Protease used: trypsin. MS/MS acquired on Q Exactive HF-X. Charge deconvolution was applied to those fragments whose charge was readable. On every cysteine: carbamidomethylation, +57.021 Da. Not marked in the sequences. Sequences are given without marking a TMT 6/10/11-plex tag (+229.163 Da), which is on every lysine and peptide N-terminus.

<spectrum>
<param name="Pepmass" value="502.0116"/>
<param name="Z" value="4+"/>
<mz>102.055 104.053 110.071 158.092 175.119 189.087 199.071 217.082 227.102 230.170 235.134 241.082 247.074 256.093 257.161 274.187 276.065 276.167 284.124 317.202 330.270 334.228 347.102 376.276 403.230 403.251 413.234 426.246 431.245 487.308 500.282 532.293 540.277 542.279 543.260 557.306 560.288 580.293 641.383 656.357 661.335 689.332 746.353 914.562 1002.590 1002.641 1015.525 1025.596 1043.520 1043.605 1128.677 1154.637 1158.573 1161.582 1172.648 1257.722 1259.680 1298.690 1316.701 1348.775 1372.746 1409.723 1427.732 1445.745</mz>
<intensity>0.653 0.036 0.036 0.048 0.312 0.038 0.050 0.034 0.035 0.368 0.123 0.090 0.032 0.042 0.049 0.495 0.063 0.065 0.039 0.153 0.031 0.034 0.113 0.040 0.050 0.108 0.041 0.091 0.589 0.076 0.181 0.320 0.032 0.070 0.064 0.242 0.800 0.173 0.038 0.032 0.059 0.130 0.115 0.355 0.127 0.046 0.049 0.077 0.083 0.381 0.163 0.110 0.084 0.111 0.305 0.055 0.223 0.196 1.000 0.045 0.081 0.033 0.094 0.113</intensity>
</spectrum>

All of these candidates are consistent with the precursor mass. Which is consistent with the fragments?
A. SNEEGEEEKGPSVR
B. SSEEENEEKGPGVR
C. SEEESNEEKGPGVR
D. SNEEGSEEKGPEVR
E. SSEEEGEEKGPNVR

Candidate D, SNEEGSEEKGPEVR.

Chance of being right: 99%
Peak identities:
y1: 175.12
y2: 274.19
y3: 403.23
y4: 500.28
y5: 557.31
y6: 914.56
y7: 1043.61
y8: 1172.65
y9: 1259.68
y10: 1316.70
y11: 1445.75
b1: 317.20
b2: 431.25
b3: 560.29
b4: 689.33
b5: 746.35
y1-17: 158.09
y2-17: 257.16
y5-17: 540.28
y7-18: 1025.60
y8-18: 1154.64
y10-18: 1298.69
y11-18: 1427.73
b2-18: 413.23
b3-18: 542.28
b3-17: 543.26
a2: 403.25
a3: 532.29
a4: 661.34
int SE-28: 189.09
int SE-18: 199.07
int SE: 217.08
int PE: 227.10
int GPE: 284.12
int EK: 487.31
int EKGP: 641.38
imm. E: 102.06
tag ion: 230.17